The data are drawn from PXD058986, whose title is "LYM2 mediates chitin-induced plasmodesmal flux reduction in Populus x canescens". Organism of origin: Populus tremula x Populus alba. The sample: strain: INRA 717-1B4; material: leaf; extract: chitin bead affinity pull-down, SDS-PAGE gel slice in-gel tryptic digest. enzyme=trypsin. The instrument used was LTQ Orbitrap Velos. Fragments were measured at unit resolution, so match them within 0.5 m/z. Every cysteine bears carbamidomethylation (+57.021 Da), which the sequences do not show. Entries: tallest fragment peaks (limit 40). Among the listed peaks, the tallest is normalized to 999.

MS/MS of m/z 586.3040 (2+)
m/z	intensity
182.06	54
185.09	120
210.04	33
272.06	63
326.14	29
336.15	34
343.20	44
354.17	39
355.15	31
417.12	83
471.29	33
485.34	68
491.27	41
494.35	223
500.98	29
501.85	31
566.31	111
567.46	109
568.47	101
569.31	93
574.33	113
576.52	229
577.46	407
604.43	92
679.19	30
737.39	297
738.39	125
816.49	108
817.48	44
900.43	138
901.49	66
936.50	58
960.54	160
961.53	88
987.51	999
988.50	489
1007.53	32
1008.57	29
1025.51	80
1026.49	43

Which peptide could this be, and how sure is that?
AISYYNEAIK
Confidence: almost certain, 99%

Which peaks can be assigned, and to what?
  574.33 y5
  737.39 y6
  900.43 y7
  987.51 y8
  494.35 y8^2+
  185.09 b2
  272.06 b3
  1025.51 b9
  485.34 y8-H2O^2+
  417.12 b4-H2O
  1007.53 b9-H2O
  577.46 precursor-H2O^2+
  738.39 y6 M+1
  901.49 y7 M+1
  988.50 y8 M+1
  1026.49 b9 M+1

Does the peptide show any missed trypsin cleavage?
Count: 0.